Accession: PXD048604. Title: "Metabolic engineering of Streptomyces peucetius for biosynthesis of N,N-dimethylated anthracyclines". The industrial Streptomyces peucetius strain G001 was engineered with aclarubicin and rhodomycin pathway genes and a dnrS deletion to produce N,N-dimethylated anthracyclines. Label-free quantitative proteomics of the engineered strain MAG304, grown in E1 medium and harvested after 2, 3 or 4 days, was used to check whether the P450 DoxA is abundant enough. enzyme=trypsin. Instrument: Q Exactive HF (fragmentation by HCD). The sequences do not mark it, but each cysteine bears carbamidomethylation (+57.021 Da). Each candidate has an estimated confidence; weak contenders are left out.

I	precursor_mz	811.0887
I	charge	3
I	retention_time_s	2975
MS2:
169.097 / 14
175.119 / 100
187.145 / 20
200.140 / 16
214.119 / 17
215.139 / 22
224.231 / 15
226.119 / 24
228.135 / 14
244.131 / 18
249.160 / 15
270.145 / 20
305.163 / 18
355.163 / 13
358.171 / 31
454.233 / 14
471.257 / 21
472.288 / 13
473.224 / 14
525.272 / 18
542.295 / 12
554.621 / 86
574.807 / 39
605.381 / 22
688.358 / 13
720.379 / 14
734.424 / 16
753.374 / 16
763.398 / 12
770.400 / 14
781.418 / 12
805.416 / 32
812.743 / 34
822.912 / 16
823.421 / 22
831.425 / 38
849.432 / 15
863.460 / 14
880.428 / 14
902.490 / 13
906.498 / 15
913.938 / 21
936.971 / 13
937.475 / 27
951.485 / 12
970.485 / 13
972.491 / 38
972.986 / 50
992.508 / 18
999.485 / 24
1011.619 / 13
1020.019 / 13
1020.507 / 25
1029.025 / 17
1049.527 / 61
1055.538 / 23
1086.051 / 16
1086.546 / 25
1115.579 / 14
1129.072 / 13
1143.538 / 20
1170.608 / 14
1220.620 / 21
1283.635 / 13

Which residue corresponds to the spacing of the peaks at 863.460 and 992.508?
The spacing comes out at 129.048. That corresponds to glutamate (E), residue mass 129.043.

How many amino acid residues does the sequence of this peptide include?
21 residues in total.

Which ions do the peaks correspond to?
y1 +R: 175.12
y5: 605.38
y6 +E: 734.42
y7 +E: 863.46
y8 +E: 992.51
y9(2+) +R: 574.81
y12(2+) +MPE: 753.37
y13(2+) +R: 831.43
b3 +SGV: 244.13
b4 +N: 358.17
b5 +L: 471.26
b6 +A: 542.30
b8 +ID: 770.40
b12: 1283.64
b13(2+) +R: 720.38
b15(2+) +EE: 849.43
b16(2+) +E: 913.94
b17(2+) +I: 970.49
b18(2+) +V: 1020.02
b19(2+) +A: 1055.54
b20(2+) +F: 1129.07
y2-NH3: 305.16
y13-NH3(2+): 822.91
y14-NH3(2+): 880.43
y15-NH3(2+): 936.97
y16-NH3(2+): 972.49
y17-NH3(2+): 1029.03
y18-NH3(2+): 1086.05
b3-H2O: 226.12
b5-NH3: 454.23
b6-NH3: 525.27
prec-NH3(3+): 805.42
NL-CO internal: 200.14
VN internal: 214.12
NL internal: 228.14
y13-NH3(2+) M+1: 823.42
y15-NH3(2+) M+1: 937.48
y16-NH3(2+) M+1: 972.99
y18-NH3(2+) M+1: 1086.55

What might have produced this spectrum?
SGVNLAIDRMPEREEEIVAFR
Confidence: secure

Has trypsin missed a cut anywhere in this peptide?
Yes; the enzyme missed 2, after R9 and R13.

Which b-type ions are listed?
b3, b4, b5, b6, b8, b12, b13, b15, b16, b17, b18, b19 and b20.

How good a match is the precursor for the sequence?
m/z calculated: 811.0848. Resulting error: +4.8 ppm.